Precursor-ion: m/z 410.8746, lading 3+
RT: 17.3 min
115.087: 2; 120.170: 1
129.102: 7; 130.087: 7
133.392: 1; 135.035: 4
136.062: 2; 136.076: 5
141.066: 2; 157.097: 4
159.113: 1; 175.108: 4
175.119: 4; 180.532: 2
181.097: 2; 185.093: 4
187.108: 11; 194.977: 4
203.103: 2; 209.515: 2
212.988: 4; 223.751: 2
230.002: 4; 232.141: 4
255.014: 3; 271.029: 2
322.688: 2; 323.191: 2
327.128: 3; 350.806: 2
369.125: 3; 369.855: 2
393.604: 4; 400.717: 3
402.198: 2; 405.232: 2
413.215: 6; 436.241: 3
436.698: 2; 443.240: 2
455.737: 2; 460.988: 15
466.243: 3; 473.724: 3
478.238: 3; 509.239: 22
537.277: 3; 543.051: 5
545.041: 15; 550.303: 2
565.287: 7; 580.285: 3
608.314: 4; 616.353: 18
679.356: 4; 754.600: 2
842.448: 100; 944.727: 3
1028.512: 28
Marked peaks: 175.108: a2 | 175.119: y1 | 181.097: y3^2 | 185.093: b2-H2O | 203.103: b2 | 232.141: y2 | 413.215: y7-NH3^2 | 565.287: y10^2 | 616.353: y5 | 842.448: y7 | 1028.512: y9
Putative peptide: TTADPEVREGR (confidence 99%)
Modifications: none | Chemical formula: C49H83N17O20 | Monoisotopic mass: 1229.6000 Da | Precursor mass error: +1.6 ppm | From protein: Protein NYNRIN (NYNRIN, Q9P2P1) | Neutral mass: 1229.602 Da

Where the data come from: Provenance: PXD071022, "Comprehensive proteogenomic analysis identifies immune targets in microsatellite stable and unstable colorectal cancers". The sample comes from Homo sapiens. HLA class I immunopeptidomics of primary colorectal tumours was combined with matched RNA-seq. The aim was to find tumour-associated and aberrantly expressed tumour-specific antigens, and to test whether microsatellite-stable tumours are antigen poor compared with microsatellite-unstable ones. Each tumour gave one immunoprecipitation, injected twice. Conditions of this sample: material: primary tumor tissue (colon); clinical group: colorectal adenocarcinoma; extract: HLA class I peptides (W6/32 immunoprecipitation). The spectra come from peptides that were not subjected to protease digestion. Spectra were acquired on Orbitrap Ascend.